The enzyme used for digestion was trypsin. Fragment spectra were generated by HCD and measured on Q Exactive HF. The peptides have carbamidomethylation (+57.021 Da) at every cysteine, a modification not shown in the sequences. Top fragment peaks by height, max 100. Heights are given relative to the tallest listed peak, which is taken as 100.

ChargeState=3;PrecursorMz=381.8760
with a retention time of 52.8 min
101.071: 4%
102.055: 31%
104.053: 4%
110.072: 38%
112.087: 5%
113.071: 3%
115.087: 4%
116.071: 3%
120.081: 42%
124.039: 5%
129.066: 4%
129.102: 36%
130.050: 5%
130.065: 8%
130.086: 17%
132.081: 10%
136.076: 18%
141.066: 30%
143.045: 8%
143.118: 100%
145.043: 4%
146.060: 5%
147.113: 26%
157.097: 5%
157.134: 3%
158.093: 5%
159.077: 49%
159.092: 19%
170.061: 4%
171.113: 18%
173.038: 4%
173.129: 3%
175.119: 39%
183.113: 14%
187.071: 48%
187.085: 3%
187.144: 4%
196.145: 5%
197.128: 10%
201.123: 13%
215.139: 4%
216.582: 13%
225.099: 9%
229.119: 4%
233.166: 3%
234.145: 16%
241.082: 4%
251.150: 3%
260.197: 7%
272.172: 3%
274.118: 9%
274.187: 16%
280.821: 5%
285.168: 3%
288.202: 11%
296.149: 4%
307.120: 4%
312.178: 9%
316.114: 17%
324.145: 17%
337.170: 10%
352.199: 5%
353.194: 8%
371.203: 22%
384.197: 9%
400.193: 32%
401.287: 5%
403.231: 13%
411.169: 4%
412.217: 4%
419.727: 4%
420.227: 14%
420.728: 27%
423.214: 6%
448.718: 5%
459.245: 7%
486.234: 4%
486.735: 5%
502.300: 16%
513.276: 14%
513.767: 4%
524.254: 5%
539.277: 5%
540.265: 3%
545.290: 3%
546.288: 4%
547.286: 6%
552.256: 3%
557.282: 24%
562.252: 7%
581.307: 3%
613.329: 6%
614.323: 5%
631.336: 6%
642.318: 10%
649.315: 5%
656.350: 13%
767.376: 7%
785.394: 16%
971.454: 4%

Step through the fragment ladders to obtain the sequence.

A neutral mass of 1142.606 Da follows from the precursor at m/z 381.8760 with charge 3+.

y ions in order from the C-terminus, measured from water plus a proton (19.018):
y1 175.119: +156.101 = R
y2 274.187: +99.068 = V
y3 403.231: +129.044 = E
y4 502.300: +99.069 = V
y5 631.336: +129.036 = E
Mass difference, last y ion to MH+: 512.28 = a gap of unknown composition

We read the b series from the N-terminus, starting from a proton (1.007):
b2 285.168: +284.161 = a gap (could be Q + R, in either order)
b3 400.193: +115.025 = D
b4 513.276: +113.083 = L/I
b5 642.318: +129.042 = E

Together the steps give <gap 284.161>DLEVEVR, with each open stretch written as its mass. L = Leu or Ile.

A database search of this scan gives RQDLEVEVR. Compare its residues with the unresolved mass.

284.161 = RQ (calculated 284.160)
Its calculated mass is 1142.604 Da, and the precursor gives 1142.606.

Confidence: 99%
Interpreted peaks: 101.071 (Q immonium); 102.055 (E immonium); 112.087 (R-NH3 immonium); 158.093 (y(1)-NH3); 175.119 (y(1)); 274.187 (y(2)); 285.168 (b(2)); 371.203 (b(6)^2+); 400.193 (b(3)); 403.231 (y(3)); 502.300 (y(4)); 513.276 (b(4)); 613.329 (y(5)-H2O); 614.323 (y(5)-NH3); 631.336 (y(5)); 642.318 (b(5))
Another precursor seems to contribute: AVGEEVWHSK/3 at m/z 381.19, with 147.113 (y(1)); 171.113 (b(2)); 234.145 (y(2)); 557.282 (y(4)); 656.350 (y(5)); 785.394 (y(6)); 971.454 (y(8))